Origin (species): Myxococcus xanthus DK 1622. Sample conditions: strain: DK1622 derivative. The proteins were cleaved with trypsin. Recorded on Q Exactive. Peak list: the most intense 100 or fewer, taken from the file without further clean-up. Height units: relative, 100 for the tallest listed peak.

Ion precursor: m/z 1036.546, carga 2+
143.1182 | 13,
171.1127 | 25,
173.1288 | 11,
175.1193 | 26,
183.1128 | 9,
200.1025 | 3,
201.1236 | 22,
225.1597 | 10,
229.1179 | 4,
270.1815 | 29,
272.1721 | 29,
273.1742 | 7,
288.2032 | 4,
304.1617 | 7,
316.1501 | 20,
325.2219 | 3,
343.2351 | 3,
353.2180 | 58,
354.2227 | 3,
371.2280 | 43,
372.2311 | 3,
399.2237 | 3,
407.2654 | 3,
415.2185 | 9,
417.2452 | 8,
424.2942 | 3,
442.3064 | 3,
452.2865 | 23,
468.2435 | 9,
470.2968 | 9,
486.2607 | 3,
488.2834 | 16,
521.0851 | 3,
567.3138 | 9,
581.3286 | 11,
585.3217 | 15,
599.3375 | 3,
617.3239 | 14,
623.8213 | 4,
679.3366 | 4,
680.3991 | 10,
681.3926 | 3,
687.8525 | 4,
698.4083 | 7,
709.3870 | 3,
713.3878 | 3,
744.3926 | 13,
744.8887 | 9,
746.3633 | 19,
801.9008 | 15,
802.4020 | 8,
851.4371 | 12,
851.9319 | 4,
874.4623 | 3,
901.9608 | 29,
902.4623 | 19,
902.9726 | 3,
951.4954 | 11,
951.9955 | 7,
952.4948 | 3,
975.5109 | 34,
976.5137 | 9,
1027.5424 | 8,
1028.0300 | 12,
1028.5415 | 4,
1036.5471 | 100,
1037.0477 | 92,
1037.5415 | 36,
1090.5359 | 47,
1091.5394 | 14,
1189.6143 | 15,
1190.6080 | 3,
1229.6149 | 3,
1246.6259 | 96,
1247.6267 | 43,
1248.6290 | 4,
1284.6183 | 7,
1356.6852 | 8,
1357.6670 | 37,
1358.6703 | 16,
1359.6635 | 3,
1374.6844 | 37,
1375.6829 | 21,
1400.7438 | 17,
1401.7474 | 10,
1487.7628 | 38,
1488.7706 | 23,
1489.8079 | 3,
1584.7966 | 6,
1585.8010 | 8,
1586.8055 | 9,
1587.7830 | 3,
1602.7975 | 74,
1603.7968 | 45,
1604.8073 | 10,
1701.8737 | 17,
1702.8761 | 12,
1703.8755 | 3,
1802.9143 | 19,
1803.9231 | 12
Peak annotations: y1 at 175.12; y2 at 304.16; y3 at 417.25; y4 at 488.28; y5 at 617.32; y6 at 746.36; y7 at 874.46; y8 at 975.51; y9 at 1090.54; y10 at 1189.61; y11 at 1246.63; y11++ at 623.82; y12 at 1374.68; y12++ at 687.85; y13 at 1487.76; y13++ at 744.39; y14 at 1602.80; y14++ at 801.90; y15 at 1701.87; y15++ at 851.44; y16 at 1802.91; y16++ at 901.96; y17++ at 951.50; b2 at 171.11; b3 at 270.18; b4 at 371.23; b5 at 470.30; b6 at 585.32; b7 at 698.41; y12-H2O at 1356.69; y12-NH3 at 1357.67; y12-NH3++ at 679.34; b4-H2O at 353.22; b5-H2O at 452.29; b6-H2O at 567.31; b7-H2O at 680.40; a2 at 143.12; a4 at 343.24; prec-H2O++ at 1027.54; prec-NH3++ at 1028.03; prec++ at 1036.55; internal-VT-CO at 173.13; internal-VT-H2O at 183.11; internal-VT at 201.12; internal-DL at 229.12; internal-TVD at 316.15; internal-VTVD at 415.22; b4-H2O M+1 at 354.22; b4 M+1 at 372.23; y13++ M+1 at 744.89; y14++ M+1 at 802.40; y15++ M+1 at 851.93; y16++ M+1 at 902.46; y17++ M+1 at 952.00; y17++ M+2 at 952.49; y8 M+1 at 976.51; prec++ M+1 at 1037.05; prec++ M+2 at 1037.54; y9 M+1 at 1091.54; y10 M+1 at 1190.61; y11 M+1 at 1247.63; y11 M+2 at 1248.63; y12-NH3 M+1 at 1358.67; y12-NH3 M+2 at 1359.66; y12 M+1 at 1375.68; y13 M+1 at 1488.77; y14 M+1 at 1603.80; y14 M+2 at 1604.81; y15 M+1 at 1702.88; y15 M+2 at 1703.88; y16 M+1 at 1803.92
Possible identities:
  GLVTVDLQGVDTKEEALER: 0.99
PTMs: none; Formula: C88H150N24O33; Monoisotopic mass: 2071.0797 Da; Bonds covered: 17 of 18; Precursor neutral mass: 2071.077 Da